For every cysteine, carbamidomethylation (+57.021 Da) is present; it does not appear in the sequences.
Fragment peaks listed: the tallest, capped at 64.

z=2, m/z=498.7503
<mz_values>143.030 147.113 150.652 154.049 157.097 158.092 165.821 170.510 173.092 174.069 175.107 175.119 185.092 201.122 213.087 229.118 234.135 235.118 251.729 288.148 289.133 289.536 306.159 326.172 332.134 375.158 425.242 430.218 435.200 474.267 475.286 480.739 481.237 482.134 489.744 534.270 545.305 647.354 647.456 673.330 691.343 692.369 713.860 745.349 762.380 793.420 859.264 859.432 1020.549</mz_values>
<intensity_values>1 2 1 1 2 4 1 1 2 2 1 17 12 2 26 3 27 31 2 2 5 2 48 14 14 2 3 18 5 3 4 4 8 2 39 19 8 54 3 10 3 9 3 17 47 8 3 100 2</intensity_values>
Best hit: HPDIVEMR
Match probability: 99%
Molecular formula: C42H69N13O13S; Precursor mass error: +0.2 ppm; Explained intensity: 82%; Cleavages seen: 7 of 7; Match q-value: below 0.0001; Observed mass: 995.486 Da; Order not fixed by the main ion series: none
Labelled peaks: 158.092 [y1-NH3], 175.119 [y1], 185.092 [internal-PD-CO], 201.122 [internal-DI-CO], 213.087 [internal-PD], 229.118 [internal-DI], 235.118 [b2], 288.148 [y2-H2O], 289.133 [y2-NH3], 306.159 [y2], 326.172 [internal-PDI], 332.134 [b3-H2O], 430.218 [y7++], 435.200 [y3], 489.744 [precursor-H2O++], 534.270 [y4], 647.354 [y5], 673.330 [b6-H2O], 691.343 [b6], 745.349 [y6-NH3], 762.380 [y6], 859.432 [y7]

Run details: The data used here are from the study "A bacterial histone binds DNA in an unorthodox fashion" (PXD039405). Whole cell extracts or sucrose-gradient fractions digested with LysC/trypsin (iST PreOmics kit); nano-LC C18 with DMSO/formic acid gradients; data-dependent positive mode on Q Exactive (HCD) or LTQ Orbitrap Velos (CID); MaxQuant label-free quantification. Sample details: organism: Bdellovibrio bacteriovorus; material: cells; extract: whole cell extract; method: Q Exactive, HCD, 120 min gradient. The peptides come from proteins digested with trypsin. How were the ions fragmented? By HCD.